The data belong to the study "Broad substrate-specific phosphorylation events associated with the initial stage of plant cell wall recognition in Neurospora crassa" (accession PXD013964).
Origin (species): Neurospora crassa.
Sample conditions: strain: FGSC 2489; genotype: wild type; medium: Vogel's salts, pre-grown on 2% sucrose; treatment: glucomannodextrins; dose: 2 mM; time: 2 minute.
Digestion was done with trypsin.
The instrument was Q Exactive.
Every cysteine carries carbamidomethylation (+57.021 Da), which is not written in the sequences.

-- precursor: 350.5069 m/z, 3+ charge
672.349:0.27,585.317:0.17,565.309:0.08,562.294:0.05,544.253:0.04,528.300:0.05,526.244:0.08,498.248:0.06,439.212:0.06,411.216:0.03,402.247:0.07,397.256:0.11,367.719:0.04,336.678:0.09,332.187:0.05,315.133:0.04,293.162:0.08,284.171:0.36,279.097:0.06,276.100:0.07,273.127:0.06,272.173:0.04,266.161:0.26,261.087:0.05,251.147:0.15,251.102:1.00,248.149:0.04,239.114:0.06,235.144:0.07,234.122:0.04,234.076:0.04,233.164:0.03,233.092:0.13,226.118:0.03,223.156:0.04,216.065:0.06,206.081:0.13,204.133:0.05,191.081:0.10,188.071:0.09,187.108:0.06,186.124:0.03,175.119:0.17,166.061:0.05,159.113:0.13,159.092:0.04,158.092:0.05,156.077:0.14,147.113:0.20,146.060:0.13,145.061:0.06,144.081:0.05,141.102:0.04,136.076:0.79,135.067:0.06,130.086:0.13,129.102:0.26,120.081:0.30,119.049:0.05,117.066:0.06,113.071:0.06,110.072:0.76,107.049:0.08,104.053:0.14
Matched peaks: immonium M at 104.053, immonium H at 110.072, int(SG-CO) at 117.066, y1-H2O at 129.102, y1-NH3 at 130.086, immonium Y at 136.076, int(SG) at 145.061, y1 at 147.113, int(VS-CO) at 159.113, int(VS) at 187.108, a2 at 251.102, b2-H2O at 261.087, y2-H2O at 266.161, int(SGM) at 276.100, b2 at 279.097, y2 at 284.171, y5 2+ at 293.162, y6 2+ at 336.678, y3 at 397.256, int(GMIH) at 439.212, y4 at 528.300, y5 at 585.317, y6 at 672.349
Proposed sequence: DYVSGMIHK
ID confidence: confident, 99%
Modified residues: none | Chemical formula: C46H72N12O14S | Theoretical neutral mass: 1048.5012 Da | Precursor error: -2.2 ppm | Cleavages seen: 7 of 8 | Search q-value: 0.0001 | Source protein: fumarate reductase (NADH) (NCU02580, Q7SHN7) | Observed mass: 1048.499 Da | Order taken from the database: D1-Y2